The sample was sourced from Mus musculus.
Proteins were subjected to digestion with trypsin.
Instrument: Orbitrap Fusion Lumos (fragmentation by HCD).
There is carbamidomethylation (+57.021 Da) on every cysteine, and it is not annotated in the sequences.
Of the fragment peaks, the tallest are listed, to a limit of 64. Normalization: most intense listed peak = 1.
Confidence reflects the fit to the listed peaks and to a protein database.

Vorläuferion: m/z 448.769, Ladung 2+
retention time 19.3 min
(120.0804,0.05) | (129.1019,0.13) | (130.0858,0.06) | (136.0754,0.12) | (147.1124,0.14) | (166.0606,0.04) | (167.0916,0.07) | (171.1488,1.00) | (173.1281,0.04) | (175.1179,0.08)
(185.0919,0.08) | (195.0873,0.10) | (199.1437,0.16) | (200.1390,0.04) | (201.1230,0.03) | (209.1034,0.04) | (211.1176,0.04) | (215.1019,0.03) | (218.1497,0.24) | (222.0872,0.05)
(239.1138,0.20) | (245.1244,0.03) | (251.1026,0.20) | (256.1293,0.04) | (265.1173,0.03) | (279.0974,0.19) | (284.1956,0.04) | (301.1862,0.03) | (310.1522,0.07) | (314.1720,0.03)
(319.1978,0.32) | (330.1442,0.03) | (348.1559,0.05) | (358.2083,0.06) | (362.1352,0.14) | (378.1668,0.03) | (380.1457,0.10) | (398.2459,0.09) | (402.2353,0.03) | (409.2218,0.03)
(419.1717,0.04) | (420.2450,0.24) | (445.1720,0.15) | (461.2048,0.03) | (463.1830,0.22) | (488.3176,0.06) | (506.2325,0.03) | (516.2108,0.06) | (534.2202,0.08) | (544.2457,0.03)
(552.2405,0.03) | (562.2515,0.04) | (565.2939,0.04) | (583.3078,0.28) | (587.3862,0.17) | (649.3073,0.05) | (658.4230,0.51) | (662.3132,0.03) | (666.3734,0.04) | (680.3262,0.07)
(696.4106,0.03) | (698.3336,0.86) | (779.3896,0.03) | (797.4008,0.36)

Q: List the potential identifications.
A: THAVILSR (prob. 0.98)

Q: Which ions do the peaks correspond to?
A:
m/z 175.1179: y1
m/z 211.1176: a2
m/z 239.1138: b2
m/z 245.1244: y2-NH3
m/z 310.1522: b3
m/z 358.2083: y3-NH3
m/z 398.2459: y7²⁺
m/z 409.2218: b4
m/z 488.3176: y4
m/z 587.3862: y5
m/z 658.4230: y6

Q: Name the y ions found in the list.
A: y1, y4, y5, y6 and y7.

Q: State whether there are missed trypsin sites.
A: Zero.

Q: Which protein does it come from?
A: Secernin-2 (Scrn2, Q8VCA8), residues 70 to 77.